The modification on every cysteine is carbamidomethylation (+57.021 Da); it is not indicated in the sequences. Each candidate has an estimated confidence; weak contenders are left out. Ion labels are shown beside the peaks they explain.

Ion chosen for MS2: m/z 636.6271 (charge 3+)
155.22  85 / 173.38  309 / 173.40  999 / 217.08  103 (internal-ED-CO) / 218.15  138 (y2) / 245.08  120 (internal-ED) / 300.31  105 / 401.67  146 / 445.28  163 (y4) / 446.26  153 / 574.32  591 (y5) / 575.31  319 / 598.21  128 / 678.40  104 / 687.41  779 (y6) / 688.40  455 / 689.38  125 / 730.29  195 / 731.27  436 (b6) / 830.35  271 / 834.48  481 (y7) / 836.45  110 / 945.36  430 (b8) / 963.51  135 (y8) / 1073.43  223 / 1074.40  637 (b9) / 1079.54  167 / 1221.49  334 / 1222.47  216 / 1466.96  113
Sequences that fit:
  GYHQ[Deamidated]EDVDEFLEQVAK (90%)
Modified residues: deamidation on Q4 | Calculated monoisotopic mass: 1906.8585 Da | Matched intensity: 47% | Bonds covered: 7 of 15 | Protein: Cell wall synthesis protein Wag31 (divIVA, A0A0D8FTM7) | Species: Ferrimicrobium acidiphilum | Residues whose order the peaks leave open: G1-D6, V7-D8, Q13-V14, A15-K16

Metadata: This sample is of Ferrimicrobium acidiphilum DSM 19497 origin. Sample details: run type: fraction series; strain: DSM 19497; material: cells; fraction: basic reverse phase fraction 05. The enzyme used for digestion was trypsin. The measurements used Orbitrap Fusion as the mass spectrometer and HCD for fragmentation.